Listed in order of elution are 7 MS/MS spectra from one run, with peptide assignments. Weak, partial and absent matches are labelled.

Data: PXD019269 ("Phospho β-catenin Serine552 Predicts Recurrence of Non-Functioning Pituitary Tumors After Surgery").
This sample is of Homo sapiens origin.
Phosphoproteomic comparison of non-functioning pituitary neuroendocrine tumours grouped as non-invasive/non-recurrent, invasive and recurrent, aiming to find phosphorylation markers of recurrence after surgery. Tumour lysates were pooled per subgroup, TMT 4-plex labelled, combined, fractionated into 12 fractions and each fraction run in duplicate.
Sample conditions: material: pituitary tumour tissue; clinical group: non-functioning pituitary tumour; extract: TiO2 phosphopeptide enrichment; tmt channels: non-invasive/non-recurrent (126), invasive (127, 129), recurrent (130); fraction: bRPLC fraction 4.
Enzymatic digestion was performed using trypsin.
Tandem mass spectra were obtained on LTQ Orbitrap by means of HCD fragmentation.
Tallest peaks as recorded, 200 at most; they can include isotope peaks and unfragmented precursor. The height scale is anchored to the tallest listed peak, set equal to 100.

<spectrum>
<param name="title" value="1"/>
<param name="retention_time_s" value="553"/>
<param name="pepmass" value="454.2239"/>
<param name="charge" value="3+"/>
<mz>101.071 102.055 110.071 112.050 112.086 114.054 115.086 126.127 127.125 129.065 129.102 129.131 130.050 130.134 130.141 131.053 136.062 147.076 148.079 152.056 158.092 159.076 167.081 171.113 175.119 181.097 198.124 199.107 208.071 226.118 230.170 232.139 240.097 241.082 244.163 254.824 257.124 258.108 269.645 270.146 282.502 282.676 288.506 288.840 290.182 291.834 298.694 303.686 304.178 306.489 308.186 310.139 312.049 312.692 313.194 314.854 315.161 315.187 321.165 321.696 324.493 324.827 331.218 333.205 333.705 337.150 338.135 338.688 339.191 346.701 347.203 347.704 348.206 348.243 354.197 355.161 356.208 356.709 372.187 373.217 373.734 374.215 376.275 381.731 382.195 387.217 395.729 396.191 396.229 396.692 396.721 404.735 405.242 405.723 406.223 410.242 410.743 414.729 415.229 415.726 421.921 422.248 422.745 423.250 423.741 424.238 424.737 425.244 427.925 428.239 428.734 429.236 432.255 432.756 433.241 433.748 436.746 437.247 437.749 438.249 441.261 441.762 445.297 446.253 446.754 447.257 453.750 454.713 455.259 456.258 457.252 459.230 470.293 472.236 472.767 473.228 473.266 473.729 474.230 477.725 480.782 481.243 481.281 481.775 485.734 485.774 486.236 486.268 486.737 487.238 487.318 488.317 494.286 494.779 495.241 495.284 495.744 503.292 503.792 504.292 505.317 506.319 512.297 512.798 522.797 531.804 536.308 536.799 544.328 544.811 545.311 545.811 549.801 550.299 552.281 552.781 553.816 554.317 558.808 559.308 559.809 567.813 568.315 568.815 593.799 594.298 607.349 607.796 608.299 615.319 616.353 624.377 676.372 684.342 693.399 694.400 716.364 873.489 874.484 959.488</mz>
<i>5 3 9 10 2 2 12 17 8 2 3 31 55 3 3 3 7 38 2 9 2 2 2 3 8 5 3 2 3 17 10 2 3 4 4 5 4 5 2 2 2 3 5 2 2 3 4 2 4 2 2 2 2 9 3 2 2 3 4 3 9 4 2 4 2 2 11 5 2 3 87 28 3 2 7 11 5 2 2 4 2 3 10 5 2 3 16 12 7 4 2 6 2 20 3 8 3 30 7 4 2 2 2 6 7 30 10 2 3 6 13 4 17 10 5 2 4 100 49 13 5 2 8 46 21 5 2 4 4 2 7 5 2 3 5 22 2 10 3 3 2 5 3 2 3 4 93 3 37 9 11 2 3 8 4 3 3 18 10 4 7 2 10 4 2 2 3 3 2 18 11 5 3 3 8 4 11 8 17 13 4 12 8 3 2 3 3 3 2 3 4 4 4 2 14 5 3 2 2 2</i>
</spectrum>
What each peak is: 147.076 y1 +Q; 372.187 y3 +PQ; 331.218 b1 +(tmt)-T; 487.318 b2 +R; 244.163 b2^2+; 624.377 b3 +H; 312.692 b3^2+; 396.191 b4^2+ +S(ph); 495.241 b6^2+ +PT; 607.796 b8^2+ +PQ; 129.065 y1-H2O; 257.124 y2-H2O; 258.108 y2-NH3; 355.161 y3-NH3; 552.281 y5-H2O; 470.293 b2-NH3; 607.349 b3-NH3; 303.686 b3-H2O^2+; 304.178 b3-NH3^2+; 693.399 b4-H3PO4; 347.203 b4-H3PO4^2+; 395.729 b5-H3PO4^2+; 446.253 b6-H3PO4^2+; 486.236 b6-H2O^2+; 494.779 b7-H3PO4^2+; 558.808 b8-H3PO4^2+; 171.113 internal PT-CO; 181.097 internal PT-H2O; 198.124 internal PQ-CO; 199.107 internal PT; 226.118 internal PQ; 101.071 imm Q; 110.071 imm H; 112.086 imm R-NH3; 230.170 tag ion; 126.127 reporter; 127.125 reporter; 129.131 reporter; 130.134 reporter; 130.141 reporter; 148.079 y1 13C; 313.194 b3^2+ 13C; 347.704 b4-H3PO4^2+ 13C; 348.206 b4-H3PO4^2+ 13C2; 396.229 b5-H3PO4^2+ 13C; 396.692 b4^2+ 13C; 446.754 b6-H3PO4^2+ 13C; 447.257 b6-H3PO4^2+ 13C2; 486.737 b6-H2O^2+ 13C; 487.238 b6-H2O^2+ 13C2; 488.317 b2 13C; 495.284 b7-H3PO4^2+ 13C; 495.744 b6^2+ 13C; 559.308 b8-H3PO4^2+ 13C; 559.809 b8-H3PO4^2+ 13C2; 608.299 b8^2+ 13C; 694.400 b4-H3PO4 13C
Ranking:
  (tmt)-TRHS(ph)PTPQQ 0.99
PTMs: a TMT 6/10/11-plex tag on the N-terminus and phosphorylation on S4 | Precursor mass error: -0.0 ppm | Share of listed intensity explained: 42% | Observed mass: 1359.650 Da | Order not fixed by the main ion series: P5-T6, P7-Q8

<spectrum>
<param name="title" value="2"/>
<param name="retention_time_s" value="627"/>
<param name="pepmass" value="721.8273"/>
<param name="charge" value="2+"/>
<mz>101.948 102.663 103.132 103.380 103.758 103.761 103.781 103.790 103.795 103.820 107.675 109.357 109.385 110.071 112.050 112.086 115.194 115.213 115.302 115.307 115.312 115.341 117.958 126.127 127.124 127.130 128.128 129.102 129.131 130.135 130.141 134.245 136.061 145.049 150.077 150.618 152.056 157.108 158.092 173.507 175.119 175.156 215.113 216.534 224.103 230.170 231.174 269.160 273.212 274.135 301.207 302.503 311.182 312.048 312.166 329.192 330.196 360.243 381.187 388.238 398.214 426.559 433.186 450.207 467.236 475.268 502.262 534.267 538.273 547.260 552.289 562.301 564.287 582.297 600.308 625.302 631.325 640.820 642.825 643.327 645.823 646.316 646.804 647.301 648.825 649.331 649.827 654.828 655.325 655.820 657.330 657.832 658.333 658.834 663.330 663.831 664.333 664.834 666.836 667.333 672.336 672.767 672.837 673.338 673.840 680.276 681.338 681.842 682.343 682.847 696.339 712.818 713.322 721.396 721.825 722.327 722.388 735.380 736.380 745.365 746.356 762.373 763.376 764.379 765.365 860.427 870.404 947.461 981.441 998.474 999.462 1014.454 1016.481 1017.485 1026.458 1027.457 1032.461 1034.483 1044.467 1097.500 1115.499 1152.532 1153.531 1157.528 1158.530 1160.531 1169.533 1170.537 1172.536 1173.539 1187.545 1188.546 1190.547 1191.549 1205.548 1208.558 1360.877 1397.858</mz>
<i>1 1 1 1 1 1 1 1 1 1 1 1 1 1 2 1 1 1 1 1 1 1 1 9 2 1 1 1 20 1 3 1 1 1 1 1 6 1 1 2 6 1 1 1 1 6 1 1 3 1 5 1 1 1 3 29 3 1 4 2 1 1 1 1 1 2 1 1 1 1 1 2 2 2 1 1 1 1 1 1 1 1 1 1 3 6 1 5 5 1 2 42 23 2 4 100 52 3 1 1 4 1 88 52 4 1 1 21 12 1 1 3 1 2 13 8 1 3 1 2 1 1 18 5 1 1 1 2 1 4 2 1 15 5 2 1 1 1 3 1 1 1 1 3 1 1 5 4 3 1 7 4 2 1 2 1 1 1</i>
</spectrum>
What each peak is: 175.119 y1 +R; 329.192 y3 +PG; 680.276 y6 +PSS(ph); 301.207 b1 +(tmt)-A; 388.238 b2 +S; 475.268 b3 +S; 562.301 b4 +S; 649.331 b5 +S; 763.376 b6 +N; 860.427 b7 +P; 947.461 b8 +S; 157.108 y1-H2O; 158.092 y1-NH3; 215.113 y2-NH3; 311.182 y3-H2O; 312.166 y3-NH3; 398.214 y4-H3PO4; 582.297 y6-H3PO4; 696.339 y7-H3PO4; 870.404 y9-H3PO4; 1044.467 y11-H3PO4; 631.325 b5-H2O; 745.365 b6-H2O; 746.356 b6-NH3; 1016.481 b9-H3PO4; 273.212 a1; 360.243 a2; 735.380 a6; 672.837 p-H3PO4^2+; 712.818 p-H2O^2+; 721.825 p^2+; 112.086 imm R-NH3; 230.170 tag ion; 126.127 reporter; 127.124 reporter; 127.130 reporter; 128.128 reporter; 129.131 reporter; 130.135 reporter; 130.141 reporter; 231.174 tag ion 13C; 330.196 y3 13C; 673.338 p-H3PO4^2+ 13C; 673.840 p-H3PO4^2+ 13C2; 713.322 p-H2O^2+ 13C; 722.327 p^2+ 13C; 736.380 a6 13C; 764.379 b6 13C; 1017.485 b9-H3PO4 13C
Ranking:
  (tmt)-ASSSSNPSS(ph)PGR 0.99
PTMs: a TMT 6/10/11-plex tag on the N-terminus and phosphorylation on S9 | Precursor mass error: -0.1 ppm | Share of listed intensity explained: 47% | Observed mass: 1441.640 Da | Order not fixed by the main ion series: P10-G11

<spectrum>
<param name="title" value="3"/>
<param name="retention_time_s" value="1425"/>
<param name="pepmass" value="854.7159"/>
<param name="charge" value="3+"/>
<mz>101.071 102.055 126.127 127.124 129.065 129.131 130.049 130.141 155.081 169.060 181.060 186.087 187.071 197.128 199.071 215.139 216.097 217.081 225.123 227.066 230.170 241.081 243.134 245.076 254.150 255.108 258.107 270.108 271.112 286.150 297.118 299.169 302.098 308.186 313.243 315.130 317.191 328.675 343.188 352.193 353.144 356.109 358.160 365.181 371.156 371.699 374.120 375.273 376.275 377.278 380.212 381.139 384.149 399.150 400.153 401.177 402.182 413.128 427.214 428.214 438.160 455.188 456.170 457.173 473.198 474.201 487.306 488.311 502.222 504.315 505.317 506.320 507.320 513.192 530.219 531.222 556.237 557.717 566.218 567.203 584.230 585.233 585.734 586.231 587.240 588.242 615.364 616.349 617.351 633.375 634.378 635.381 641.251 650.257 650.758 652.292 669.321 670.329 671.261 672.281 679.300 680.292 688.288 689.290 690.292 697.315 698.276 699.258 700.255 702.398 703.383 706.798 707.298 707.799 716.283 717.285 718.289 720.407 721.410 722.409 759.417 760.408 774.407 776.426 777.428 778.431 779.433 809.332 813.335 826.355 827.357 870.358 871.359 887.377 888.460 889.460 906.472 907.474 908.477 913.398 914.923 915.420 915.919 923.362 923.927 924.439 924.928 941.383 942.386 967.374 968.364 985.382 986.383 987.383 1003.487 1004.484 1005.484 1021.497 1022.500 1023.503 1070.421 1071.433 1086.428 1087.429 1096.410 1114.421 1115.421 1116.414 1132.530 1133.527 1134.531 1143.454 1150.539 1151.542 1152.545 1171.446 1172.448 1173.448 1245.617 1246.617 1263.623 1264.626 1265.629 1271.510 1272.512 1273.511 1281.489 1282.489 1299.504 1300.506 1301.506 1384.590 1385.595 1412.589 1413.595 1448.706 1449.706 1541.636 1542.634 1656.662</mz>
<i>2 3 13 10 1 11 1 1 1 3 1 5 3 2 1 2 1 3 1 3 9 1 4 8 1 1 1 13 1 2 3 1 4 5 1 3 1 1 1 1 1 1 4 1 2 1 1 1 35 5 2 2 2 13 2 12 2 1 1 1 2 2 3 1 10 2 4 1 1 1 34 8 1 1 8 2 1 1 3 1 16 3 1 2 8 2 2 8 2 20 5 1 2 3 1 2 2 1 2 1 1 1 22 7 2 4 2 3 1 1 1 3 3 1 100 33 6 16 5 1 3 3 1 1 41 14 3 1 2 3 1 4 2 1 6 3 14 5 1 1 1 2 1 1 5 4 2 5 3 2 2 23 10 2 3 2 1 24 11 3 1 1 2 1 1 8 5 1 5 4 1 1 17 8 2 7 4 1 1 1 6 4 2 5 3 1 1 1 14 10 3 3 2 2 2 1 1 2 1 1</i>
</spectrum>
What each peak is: 376.275 y1 +K(tmt); 505.317 y2 +E; 633.375 y3 +Q; 317.191 y3^2+; 720.407 y4 +S; 777.428 y5 +G; 906.472 y6 +E; 1021.497 y7 +D; 1150.539 y8 +E; 1263.623 y9 +L; 1448.706 y11 +GQ; 923.927 y15^2+; 286.150 b2 +RE; 401.177 b3 +D; 530.219 b4 +E; 587.240 b5 +G; 716.283 b6 +E; 813.335 b7 +P; 870.358 b8 +G; 985.382 b9 +D; 1114.421 b10 +E; 557.717 b10^2+; 1171.446 b11 +G; 1299.504 b12 +Q; 650.257 b12^2+; 1412.589 b13 +L; 706.798 b13^2+; 1541.636 b14 +E; 1656.662 b15 +D; 487.306 y2-H2O; 615.364 y3-H2O; 616.349 y3-NH3; 308.186 y3-H2O^2+; 702.398 y4-H2O; 703.383 y4-NH3; 352.193 y4-NH3^2+; 759.417 y5-H2O; 760.408 y5-NH3; 380.212 y5-H2O^2+; 888.460 y6-H2O; 1003.487 y7-H2O; 1132.530 y8-H2O; 1245.617 y9-H2O; 914.923 y15-H2O^2+; 915.420 y15-NH3^2+; 384.149 b3-NH3; 513.192 b4-NH3; 698.276 b6-H2O; 699.258 b6-NH3; 967.374 b9-H2O; 968.364 b9-NH3; 1096.410 b10-H2O; 1281.489 b12-H2O; 1282.489 b12-NH3; 641.251 b12-H2O^2+; 502.222 a4; 688.288 a6; 1086.428 a10; 1143.454 a11; 1271.510 a12; 1384.590 a13; 155.081 internal PG; 169.060 internal EG-H2O; 186.087 internal GQ; 187.071 internal EG; 215.139 internal LE-CO; 216.097 internal SQ; 217.081 internal ED-CO; 225.123 internal LE-H2O; 227.066 internal ED-H2O; 243.134 internal LE; 245.076 internal ED; 258.107 internal QE; 270.108 internal PGD; 297.118 internal EGQ-H2O; 299.169 internal GQL; 302.098 internal DEG; 315.130 internal EGQ; 356.109 internal EDE-H2O; 358.160 internal LED; 374.120 internal EDE; 399.150 internal EPGD; 428.214 internal EGQL; 456.170 internal PGDEG; 584.230 internal PGDEGQ; 101.071 imm Q; 102.055 imm E; 230.170 tag ion; 126.127 reporter; 127.124 reporter; 129.131 reporter; 130.141 reporter; 271.112 internal PGD 13C; 377.278 y1 13C; 400.153 internal EPGD 13C; 402.182 b3 13C; 457.173 internal PGDEG 13C; 488.311 y2-H2O 13C; 506.320 y2 13C; 507.320 y2 13C2; 531.222 b4 13C; 585.233 internal PGDEGQ 13C; 586.231 internal PGDEGQ 13C2; 588.242 b5 13C; 617.351 y3-NH3 13C; 634.378 y3 13C; 635.381 y3 13C2; 650.758 b12^2+ 13C; 689.290 a6 13C; 690.292 a6 13C2; 700.255 b6-NH3 13C; 707.298 b13^2+ 13C; 707.799 b13^2+ 13C2; 717.285 b6 13C; 718.289 b6 13C2; 721.410 y4 13C; 722.409 y4 13C2; 778.431 y5 13C; 779.433 y5 13C2; 871.359 b8 13C; 889.460 y6-H2O 13C; 907.474 y6 13C; 908.477 y6 13C2; 915.919 y15-NH3^2+ 13C; 986.383 b9 13C; 987.383 b9 13C2; 1004.484 y7-H2O 13C; 1005.484 y7-H2O 13C2; 1022.500 y7 13C; 1023.503 y7 13C2; 1087.429 a10 13C; 1115.421 b10 13C; 1133.527 y8-H2O 13C; 1134.531 y8-H2O 13C2; 1151.542 y8 13C; 1152.545 y8 13C2; 1172.448 b11 13C; 1173.448 b11 13C2; 1246.617 y9-H2O 13C; 1264.626 y9 13C; 1265.629 y9 13C2; 1272.512 a12 13C; 1273.511 a12 13C2; 1300.506 b12 13C; 1301.506 b12 13C2; 1385.595 a13 13C; 1413.595 b13 13C; 1449.706 y11 13C; 1542.634 b14 13C
Ranking:
  REDEGEPGDEGQLEDEGSQEK(tmt) 0.99
PTMs: a TMT 6/10/11-plex tag on K21 | Precursor mass error: +2.1 ppm | Share of listed intensity explained: 91% | Observed mass: 2561.126 Da | Order not fixed by the main ion series: R1-E2

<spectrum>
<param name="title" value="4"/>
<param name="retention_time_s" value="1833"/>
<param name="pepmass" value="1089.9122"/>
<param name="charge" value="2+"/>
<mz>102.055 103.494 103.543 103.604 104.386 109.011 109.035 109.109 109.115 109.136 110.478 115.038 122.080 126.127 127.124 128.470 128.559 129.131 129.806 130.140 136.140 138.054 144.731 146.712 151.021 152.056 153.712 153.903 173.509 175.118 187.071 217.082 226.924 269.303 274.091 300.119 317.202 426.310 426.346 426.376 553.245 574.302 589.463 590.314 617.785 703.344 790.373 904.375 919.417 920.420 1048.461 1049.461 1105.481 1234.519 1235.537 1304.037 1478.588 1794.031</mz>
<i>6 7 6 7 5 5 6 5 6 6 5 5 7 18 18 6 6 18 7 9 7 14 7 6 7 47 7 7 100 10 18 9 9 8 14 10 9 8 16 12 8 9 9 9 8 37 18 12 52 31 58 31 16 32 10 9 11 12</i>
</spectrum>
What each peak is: 317.202 b1 +(tmt)-S; 574.302 b3 +QE; 703.344 b4 +E; 790.373 b5 +S; 919.417 b6 +E; 1048.461 b7 +E; 1105.481 b8 +G; 1234.519 b9 +E; 1478.588 b11 +ED; 102.055 imm E; 126.127 reporter; 127.124 reporter; 129.131 reporter; 130.140 reporter; 920.420 b6 13C; 1049.461 b7 13C
Ranking:
  (tmt)-SQEESEEGEEDATS(ph)EVD 0.55
  (tmt)-SQEESEEGEEDAT(ph)SEVD 0.40
Observed mass: 2177.810 Da

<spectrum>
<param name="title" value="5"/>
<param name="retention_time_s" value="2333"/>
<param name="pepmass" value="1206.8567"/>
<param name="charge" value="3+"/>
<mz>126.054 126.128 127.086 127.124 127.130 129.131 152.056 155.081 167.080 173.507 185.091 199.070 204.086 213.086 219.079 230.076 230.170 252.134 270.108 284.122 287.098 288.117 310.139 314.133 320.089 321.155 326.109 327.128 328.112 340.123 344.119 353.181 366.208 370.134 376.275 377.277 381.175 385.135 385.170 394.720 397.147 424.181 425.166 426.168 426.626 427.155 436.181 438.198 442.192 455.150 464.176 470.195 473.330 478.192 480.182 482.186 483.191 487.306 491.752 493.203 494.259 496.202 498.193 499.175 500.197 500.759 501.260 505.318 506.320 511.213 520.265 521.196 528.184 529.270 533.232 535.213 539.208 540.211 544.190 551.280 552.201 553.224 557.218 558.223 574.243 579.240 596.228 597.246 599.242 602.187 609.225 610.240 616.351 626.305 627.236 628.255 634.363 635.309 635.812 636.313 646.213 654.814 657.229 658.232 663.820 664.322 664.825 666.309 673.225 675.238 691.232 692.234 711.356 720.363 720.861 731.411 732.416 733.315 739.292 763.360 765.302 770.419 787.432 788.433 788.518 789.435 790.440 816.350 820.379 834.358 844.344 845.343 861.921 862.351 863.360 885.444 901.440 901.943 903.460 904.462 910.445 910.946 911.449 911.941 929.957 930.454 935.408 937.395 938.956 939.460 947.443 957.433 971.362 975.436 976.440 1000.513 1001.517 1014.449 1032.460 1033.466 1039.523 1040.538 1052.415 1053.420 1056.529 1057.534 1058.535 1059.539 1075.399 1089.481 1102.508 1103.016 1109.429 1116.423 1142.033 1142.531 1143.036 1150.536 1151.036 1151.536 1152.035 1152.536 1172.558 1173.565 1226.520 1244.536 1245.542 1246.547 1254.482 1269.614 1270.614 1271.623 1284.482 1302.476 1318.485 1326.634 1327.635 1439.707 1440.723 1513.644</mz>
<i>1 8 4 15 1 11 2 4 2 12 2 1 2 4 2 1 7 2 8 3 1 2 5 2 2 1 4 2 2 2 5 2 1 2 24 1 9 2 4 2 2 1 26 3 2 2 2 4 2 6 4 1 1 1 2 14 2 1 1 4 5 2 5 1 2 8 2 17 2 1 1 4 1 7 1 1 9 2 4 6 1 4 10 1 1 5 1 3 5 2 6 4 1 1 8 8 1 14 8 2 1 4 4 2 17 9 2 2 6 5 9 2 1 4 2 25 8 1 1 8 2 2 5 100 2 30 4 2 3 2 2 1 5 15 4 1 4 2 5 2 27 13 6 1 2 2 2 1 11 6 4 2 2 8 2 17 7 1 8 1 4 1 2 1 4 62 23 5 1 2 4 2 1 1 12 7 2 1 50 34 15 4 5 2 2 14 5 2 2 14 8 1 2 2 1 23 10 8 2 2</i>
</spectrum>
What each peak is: 376.275 y1 +K(tmt); 505.318 y2 +E; 634.363 y3 +E; 731.411 y4 +P; 366.208 y4^2+; 788.433 y5 +G; 394.720 y5^2+; 903.460 y6 +D; 1000.513 y7 +P; 500.759 y7^2+; 1057.534 y8 +G; 529.270 y8^2+; 1172.558 y9 +D; 1269.614 y10 +P; 635.309 y10^2+; 1326.634 y11 +G; 663.820 y11^2+; 1439.707 y12 +L; 720.363 y12^2+; 861.921 y15^2+ +PGE; 910.445 y16^2+ +P; 938.956 y17^2+ +G; 1102.508 y20^2+ +PDD; 1151.036 y21^2+ +P; 344.119 b5; 691.232 b8 +M(ox)AE; 1075.399 b12; 1318.485 b15 +GDA; 487.306 y2-H2O; 616.351 y3-H2O; 770.419 y5-H2O; 885.444 y6-H2O; 491.752 y7-H2O^2+; 1039.523 y8-H2O; 520.265 y8-H2O^2+; 626.305 y10-H2O^2+; 654.814 y11-H2O^2+; 711.356 y12-H2O^2+; 901.440 y16-H2O^2+; 929.957 y17-H2O^2+; 1142.033 y21-H2O^2+; 326.109 b5-H2O; 427.155 b6-CH4SO; 498.193 b7-CH4SO; 627.236 b8-CH4SO; 673.225 b8-H2O; 1254.482 b15-CH4SO; 127.086 internal GP-CO; 155.081 internal GP; 167.080 internal PS-H2O; 185.091 internal PS; 213.086 internal PD; 219.079 internal M(ox)A; 230.076 internal GGD; 252.134 internal GPP; 270.108 internal DGP; 284.122 internal DAP; 287.098 internal GGGD; 288.117 internal SEA; 310.139 internal PPD; 314.133 internal EPS; 320.089 internal GDM(ox); 327.128 internal GPDG; 328.112 internal PDD; 381.175 internal DAPP; 385.135 internal PDDG; 385.170 internal AEPS; 425.166 internal PPDD; 442.192 internal PSEAG; 482.186 internal PPDDG; 494.259 internal PPGEL; 496.202 internal PDGPE; 539.208 internal PDGPDG; 551.280 internal PPGELG; 557.218 internal PSEAGD; 579.240 internal PPDDGP; 230.170 tag ion; 126.128 reporter; 127.124 reporter; 127.130 reporter; 129.131 reporter; 377.277 y1 13C; 426.168 internal PPDD 13C; 483.191 internal PPDDG 13C; 501.260 y7^2+ 13C; 506.320 y2 13C; 540.211 internal PDGPDG 13C; 558.223 internal PSEAGD 13C; 635.812 y10^2+ 13C; 636.313 y10^2+ 13C2; 664.322 y11^2+ 13C; 664.825 y11^2+ 13C2; 692.234 b8 13C; 720.861 y12^2+ 13C; 732.416 y4 13C; 789.435 y5 13C; 790.440 y5 13C2; 901.943 y16-H2O^2+ 13C; 904.462 y6 13C; 910.946 y16^2+ 13C; 911.449 y16^2+ 13C2; 930.454 y17-H2O^2+ 13C; 939.460 y17^2+ 13C; 1001.517 y7 13C; 1058.535 y8 13C; 1059.539 y8 13C2; 1103.016 y20^2+ 13C; 1142.531 y21-H2O^2+ 13C; 1143.036 y21-H2O^2+ 13C2; 1151.536 y21^2+ 13C; 1152.035 y21^2+ 13C2; 1152.536 y21^2+ 13C3; 1173.565 y9 13C; 1270.614 y10 13C; 1271.623 y10 13C2; 1327.635 y11 13C; 1440.723 y12 13C
Ranking:
  GGGGDM(ox)AEPSEAGDAPPDDGPPGELGPDGPDGPEEK(tmt) 0.80
  GGGGDMAEP(ox)SEAGDAPPDDGPPGELGPDGPDGPEEK(tmt) 0.15
Observed mass: 3617.548 Da

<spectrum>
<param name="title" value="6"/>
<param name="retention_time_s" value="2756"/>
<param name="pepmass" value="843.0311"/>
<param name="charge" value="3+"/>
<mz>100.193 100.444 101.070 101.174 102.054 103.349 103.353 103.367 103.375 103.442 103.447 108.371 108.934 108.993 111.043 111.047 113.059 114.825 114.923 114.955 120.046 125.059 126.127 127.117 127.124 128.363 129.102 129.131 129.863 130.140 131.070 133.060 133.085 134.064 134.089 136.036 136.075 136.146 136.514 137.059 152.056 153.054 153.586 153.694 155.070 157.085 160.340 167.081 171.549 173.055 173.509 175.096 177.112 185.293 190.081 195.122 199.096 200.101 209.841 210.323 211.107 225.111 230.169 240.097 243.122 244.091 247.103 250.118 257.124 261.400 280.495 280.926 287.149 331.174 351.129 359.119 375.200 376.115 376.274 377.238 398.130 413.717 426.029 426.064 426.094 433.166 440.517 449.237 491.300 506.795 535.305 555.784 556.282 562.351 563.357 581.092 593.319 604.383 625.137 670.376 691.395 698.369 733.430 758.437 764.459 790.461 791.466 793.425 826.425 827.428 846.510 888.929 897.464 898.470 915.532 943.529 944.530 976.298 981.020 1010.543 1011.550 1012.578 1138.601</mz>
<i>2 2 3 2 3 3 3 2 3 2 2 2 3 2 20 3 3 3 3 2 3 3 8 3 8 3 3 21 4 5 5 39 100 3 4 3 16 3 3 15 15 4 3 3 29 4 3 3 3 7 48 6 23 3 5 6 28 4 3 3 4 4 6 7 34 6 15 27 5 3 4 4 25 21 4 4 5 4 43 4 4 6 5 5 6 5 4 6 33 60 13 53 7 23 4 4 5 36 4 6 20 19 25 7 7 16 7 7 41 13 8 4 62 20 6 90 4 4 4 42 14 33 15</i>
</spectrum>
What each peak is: 133.060 y1 +N; 190.081 y2 +G; 247.103 y3 +G; 433.166 y5 +GE; 377.238 b1 +(tmt)-F; 535.305 b3 +TG; 698.369 b4 +Y; 826.425 b5 +Q; 897.464 b6 +A; 1010.543 b7 +I; 1138.601 b8 +Q; 173.055 y2-NH3; 359.119 y4-NH3; 670.376 a4; 244.091 internal GEG; 101.070 imm Q; 102.054 imm E; 136.075 imm Y; 230.169 tag ion; 126.127 reporter; 127.124 reporter; 129.131 reporter; 130.140 reporter; 134.064 y1 13C; 827.428 b5 13C; 898.470 b6 13C; 1011.550 b7 13C
Ranking:
  (tmt)-FTGYQAIQQQSSS(ph)ETEGEGGN 0.25
  (tmt)-FTGYQAIQQQS(ph)SSETEGEGGN 0.25
  (tmt)-FTGYQAIQQQSS(ph)SETEGEGGN 0.25
  (tmt)-FTGYQAIQQQSSSET(ph)EGEGGN 0.20
Observed mass: 2526.071 Da

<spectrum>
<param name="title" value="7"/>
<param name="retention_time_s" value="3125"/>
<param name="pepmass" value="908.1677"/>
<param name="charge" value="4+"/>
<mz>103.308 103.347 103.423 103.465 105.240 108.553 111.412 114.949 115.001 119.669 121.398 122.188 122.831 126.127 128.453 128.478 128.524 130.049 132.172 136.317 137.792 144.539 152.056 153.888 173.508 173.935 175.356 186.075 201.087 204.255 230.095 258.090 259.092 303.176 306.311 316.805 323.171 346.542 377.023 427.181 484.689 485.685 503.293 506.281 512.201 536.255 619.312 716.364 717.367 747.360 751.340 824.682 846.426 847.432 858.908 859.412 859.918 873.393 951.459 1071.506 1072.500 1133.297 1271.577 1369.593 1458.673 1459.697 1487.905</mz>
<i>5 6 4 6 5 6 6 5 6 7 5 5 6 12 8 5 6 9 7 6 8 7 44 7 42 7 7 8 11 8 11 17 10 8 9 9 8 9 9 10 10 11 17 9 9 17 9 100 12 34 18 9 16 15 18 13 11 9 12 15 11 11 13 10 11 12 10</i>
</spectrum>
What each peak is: 303.176 y2 +RQ; 503.293 y4 +SL; 747.360 y6 +ED; 846.426 y7 +V; 716.364 b4; 1071.506 b7 +PEE; 1271.577 b9 +AE; 427.181 internal PEEA; 126.127 reporter; 717.367 b4 13C; 847.432 y7 13C; 1072.500 b7 13C
Ranking:
  (tmt)-EEVEPEEAEEGISEQPC(cam)PADTEVVEDSLRQ 0.60
Observed mass: 3628.642 Da